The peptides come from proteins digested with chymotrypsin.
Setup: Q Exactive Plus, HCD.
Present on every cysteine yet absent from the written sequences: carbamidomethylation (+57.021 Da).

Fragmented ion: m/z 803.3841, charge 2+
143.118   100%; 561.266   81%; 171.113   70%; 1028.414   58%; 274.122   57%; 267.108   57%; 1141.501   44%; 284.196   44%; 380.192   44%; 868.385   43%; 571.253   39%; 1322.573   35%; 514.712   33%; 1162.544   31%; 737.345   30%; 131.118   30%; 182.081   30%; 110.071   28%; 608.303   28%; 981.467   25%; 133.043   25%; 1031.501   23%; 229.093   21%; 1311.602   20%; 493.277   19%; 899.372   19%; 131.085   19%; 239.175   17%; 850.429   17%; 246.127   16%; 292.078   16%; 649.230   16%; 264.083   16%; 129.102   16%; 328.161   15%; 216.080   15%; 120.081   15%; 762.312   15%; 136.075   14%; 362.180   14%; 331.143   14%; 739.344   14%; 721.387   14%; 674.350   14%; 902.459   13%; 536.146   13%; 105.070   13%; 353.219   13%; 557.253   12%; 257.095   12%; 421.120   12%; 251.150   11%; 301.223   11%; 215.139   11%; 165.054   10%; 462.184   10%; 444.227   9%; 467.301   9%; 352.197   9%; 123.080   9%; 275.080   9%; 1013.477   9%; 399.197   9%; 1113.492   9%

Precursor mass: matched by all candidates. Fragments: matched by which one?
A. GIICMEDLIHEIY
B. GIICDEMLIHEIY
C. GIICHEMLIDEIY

The answer is A, GIICMEDLIHEIY.

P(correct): 0.99
Explained peaks:
m/z 143.118: a_2
m/z 561.266: y_4
m/z 171.113: b_2
m/z 284.196: b_3
m/z 380.192: internal IHE
m/z 1322.573: y_10
m/z 1162.544: y_9
m/z 182.081: y_1
m/z 110.071: immonium H
m/z 133.043: immonium C(cam)
m/z 1031.501: y_8
m/z 1311.602: b_11
m/z 493.277: internal LIHE
m/z 136.075: immonium Y
m/z 362.180: internal IHE-H2O
m/z 674.350: y_5
m/z 902.459: y_7
m/z 536.146: internal CMED
m/z 557.253: b_5-H2O
m/z 421.120: internal CME
m/z 444.227: b_4